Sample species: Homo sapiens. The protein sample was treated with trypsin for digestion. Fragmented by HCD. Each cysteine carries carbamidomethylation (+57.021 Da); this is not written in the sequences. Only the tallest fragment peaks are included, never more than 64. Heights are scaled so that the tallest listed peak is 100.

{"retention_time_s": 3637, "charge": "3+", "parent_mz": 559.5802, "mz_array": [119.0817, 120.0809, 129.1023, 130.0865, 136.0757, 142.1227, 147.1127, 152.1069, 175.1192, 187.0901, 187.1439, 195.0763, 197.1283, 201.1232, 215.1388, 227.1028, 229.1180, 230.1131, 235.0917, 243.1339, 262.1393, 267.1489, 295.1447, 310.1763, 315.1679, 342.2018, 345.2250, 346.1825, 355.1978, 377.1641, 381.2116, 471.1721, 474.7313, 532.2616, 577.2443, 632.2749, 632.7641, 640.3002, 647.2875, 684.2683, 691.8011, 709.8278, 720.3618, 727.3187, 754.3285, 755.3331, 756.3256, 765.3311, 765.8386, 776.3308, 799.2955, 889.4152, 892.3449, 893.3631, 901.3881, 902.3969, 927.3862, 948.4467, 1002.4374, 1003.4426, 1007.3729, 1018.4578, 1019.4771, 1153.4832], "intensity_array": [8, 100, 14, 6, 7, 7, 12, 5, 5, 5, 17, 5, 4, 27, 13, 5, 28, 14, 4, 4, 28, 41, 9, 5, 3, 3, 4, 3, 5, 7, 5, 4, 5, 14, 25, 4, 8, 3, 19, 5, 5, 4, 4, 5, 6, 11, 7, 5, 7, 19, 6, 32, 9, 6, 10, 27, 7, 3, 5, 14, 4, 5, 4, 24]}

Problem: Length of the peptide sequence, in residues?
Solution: Length: 13 residues.

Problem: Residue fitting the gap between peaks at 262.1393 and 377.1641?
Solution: The distance between the peaks is 115.0248, which fits the residue mass of asparagine (N) with deamidation, 115.0269.

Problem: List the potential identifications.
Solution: FFTQPEKDFCN(+0.98)DK, confident, 99%

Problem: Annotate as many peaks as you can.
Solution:
120.0809: F immonium
129.1023: y1-18
130.0865: y1-17
147.1127: y1
227.1028: int(PE)
230.1131: int(TQ)
262.1393: y2
267.1489: a2
295.1447: b2
355.1978: int(PEK)
377.1641: y3
577.2443: y9^2
632.2749: y10-18^2
632.7641: y10-17^2
684.2683: y5
691.8011: y11^2
756.3256: y12-18^2
765.3311: y12^2
765.8386: y12^2 iso1
799.2955: y6
927.3862: y7
1153.4832: y9

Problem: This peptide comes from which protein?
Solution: Sister chromatid cohesion protein PDS5 homolog A (PDS5A, Q29RF7), residues 1107 to 1119.

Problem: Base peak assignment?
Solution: The signal at m/z 120.0809 corresponds to F immonium, namely the immonium ion of phenylalanine.